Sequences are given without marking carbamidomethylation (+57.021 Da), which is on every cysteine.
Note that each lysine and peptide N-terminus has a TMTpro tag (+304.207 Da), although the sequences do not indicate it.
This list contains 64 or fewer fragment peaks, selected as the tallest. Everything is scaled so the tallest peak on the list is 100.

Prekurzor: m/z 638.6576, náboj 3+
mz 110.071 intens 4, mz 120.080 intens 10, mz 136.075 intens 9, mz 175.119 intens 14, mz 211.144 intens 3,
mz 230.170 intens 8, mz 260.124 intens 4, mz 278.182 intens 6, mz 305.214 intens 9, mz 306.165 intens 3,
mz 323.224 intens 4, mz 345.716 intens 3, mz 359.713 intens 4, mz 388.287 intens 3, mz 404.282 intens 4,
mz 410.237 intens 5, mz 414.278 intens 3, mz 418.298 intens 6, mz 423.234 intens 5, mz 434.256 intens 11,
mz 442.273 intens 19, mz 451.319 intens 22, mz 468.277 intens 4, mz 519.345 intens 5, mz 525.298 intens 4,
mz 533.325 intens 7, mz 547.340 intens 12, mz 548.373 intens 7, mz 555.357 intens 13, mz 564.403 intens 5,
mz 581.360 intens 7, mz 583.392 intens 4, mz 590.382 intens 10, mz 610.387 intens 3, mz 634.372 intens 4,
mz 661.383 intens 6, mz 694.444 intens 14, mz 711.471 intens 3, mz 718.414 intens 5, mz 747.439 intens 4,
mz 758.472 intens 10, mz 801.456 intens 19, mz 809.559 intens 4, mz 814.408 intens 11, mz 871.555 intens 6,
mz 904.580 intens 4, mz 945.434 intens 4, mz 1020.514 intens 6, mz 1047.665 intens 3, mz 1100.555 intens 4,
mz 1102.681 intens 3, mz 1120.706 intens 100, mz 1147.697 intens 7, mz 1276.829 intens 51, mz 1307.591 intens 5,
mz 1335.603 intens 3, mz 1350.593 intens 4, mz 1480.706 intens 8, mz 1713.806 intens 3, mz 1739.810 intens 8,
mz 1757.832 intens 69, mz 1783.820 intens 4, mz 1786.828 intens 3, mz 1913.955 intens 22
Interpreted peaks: 175.119 y1 +R, 423.234 y3 +FT, 814.408 y6 +YVE, 1480.706 y12, 434.256 b1 +E, 547.340 b2 +L, 1100.555 b7, 1350.593 y11-NH3, 519.345 a2, 1913.955 precursor, 120.080 imm. F, 136.075 imm. Y, 305.214 whole tag
Candidate: ELPTAFDYVEFTR plus a sodium ion in place of a proton (+21.982 Da), site not determined
How sure: 40%

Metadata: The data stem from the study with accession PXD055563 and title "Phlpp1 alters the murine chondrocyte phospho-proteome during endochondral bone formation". Sample from Mus musculus. The sample: material: chondrocytes; extract: total protein (unenriched); fraction: 01. The digest was prepared with trypsin. Acquisition was done on Orbitrap Fusion Lumos.